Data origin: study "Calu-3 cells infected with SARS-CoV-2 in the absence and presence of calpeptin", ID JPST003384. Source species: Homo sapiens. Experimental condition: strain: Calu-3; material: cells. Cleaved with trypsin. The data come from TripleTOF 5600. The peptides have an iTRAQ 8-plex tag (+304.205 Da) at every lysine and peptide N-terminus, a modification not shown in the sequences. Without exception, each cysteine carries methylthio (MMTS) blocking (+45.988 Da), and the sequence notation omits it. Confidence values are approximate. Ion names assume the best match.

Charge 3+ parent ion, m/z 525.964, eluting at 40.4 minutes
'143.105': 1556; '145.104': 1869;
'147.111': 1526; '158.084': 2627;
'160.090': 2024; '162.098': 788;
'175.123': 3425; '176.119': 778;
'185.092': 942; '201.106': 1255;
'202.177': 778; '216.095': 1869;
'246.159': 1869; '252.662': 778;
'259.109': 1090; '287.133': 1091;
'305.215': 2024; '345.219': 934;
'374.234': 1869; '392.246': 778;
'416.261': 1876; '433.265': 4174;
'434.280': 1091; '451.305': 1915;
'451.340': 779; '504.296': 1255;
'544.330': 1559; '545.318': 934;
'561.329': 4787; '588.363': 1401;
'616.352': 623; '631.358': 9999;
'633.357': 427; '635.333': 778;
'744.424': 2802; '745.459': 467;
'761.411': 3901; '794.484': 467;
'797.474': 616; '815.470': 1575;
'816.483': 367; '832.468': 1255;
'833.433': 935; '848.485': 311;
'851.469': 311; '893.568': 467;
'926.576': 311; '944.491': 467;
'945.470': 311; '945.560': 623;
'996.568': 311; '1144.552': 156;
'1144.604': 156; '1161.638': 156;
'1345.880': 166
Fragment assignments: y2 +AR = 246.159, y3 +V = 345.219, y4 +A = 416.261, y5 +Q = 544.330, y6 +S = 631.358, y7 +L = 744.424, y8 +A = 815.470, b1 +Q = 433.265, b3 +AG = 561.329, b5 +AE = 761.411, y8-H2O = 797.474, int SQA = 287.133
Possible sequences: {"QAGAEALSQAVAR": "secure, 99%"}
Calculated mass: 1574.8683 Da
Intensity explained: 45%
Bond coverage: 9 of 12
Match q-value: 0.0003
Organism: Homo sapiens
Measured neutral mass: 1574.870 Da
Order not fixed by the main ion series: A2-G3, A4-E5, A12-R13